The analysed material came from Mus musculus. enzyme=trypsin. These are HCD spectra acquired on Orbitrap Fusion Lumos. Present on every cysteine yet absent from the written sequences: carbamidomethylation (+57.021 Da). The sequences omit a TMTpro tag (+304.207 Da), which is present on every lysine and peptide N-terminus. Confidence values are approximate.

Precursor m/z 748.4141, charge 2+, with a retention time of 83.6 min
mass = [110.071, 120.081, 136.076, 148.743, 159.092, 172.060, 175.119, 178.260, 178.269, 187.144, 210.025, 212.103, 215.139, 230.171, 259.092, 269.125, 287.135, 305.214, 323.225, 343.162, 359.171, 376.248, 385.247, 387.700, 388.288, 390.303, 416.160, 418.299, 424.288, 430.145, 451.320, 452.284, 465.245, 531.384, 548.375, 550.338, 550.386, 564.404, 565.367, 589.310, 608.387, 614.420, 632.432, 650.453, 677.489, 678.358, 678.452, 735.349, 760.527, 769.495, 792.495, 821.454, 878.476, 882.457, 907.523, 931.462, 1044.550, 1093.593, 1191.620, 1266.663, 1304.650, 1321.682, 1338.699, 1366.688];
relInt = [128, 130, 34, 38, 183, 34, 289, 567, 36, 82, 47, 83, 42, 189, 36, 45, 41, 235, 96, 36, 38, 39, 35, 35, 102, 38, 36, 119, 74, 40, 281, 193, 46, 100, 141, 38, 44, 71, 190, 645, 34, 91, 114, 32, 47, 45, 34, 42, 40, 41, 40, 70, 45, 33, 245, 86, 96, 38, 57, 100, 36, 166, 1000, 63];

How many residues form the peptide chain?
9 residues.

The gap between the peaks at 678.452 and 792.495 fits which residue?
The gap comes to 114.043. The residue that fits is asparagine (N), residue mass 114.043.

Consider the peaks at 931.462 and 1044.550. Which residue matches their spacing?
They sit 113.088 apart, and that matches leucine or isoleucine (L/I) (residue mass 113.084).

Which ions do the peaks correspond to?
175.119 (y1 +R); 589.310 (y4 +WVE); 931.462 (y7 +IND); 1044.550 (y8 +I); 452.284 (b1 +F); 565.367 (b2 +I); 678.452 (b3 +I); 792.495 (b4 +N); 907.523 (b5 +D); 1093.593 (b6 +W); 287.135 (y2-NH3); 424.288 (a1); 650.453 (a3); 343.162 (internal-IND); 416.160 (internal-NDW); 120.081 (Imm-F); 159.092 (Imm-W); 305.214 (intact tag)

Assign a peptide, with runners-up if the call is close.
FIINDWVER [very high, 99%]

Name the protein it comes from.
Plasminogen activator inhibitor 1 (Serpine1, P22777), residues 157 to 165.